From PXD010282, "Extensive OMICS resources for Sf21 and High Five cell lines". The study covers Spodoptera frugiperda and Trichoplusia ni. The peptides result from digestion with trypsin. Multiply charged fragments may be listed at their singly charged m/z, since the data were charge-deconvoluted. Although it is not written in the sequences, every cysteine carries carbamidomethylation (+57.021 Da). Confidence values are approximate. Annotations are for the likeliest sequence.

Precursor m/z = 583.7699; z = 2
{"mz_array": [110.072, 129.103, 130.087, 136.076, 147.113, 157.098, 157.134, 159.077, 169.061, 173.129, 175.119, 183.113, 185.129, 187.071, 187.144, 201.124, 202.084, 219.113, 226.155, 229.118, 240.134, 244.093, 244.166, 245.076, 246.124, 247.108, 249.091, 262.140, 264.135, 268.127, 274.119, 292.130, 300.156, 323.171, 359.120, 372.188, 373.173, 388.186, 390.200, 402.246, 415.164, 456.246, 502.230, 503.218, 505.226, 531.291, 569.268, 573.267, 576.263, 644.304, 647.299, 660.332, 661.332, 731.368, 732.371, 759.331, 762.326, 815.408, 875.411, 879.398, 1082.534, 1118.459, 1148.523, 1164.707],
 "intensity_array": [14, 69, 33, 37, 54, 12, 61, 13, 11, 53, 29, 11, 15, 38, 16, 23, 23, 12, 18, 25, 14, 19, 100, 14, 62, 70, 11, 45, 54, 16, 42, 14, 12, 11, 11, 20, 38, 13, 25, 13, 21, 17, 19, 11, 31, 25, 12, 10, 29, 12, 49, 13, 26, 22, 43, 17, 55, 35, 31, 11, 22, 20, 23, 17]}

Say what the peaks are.
y1 +K = 147.113, y2 +D = 262.140, y3 +Q = 390.200, y4 +D = 505.226, y5 +A = 576.263, y6 +A = 647.299, y7 +D = 762.326, y8 +L = 875.411, b2 +QY = 292.130, y1-H2O = 129.103, y1-NH3 = 130.087, y3-H2O = 372.188, y3-NH3 = 373.173, b2-H2O = 274.119, b3-NH3 = 388.186, b4-H2O = 502.230, b4-NH3 = 503.218, b5-H2O = 573.267, b6-H2O = 644.304, b7-H2O = 759.331, a2 = 264.135, LDA internal = 300.156, DQD internal = 359.120, imm. Y = 136.076

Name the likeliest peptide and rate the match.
{"QYLDAADQDK": "high"}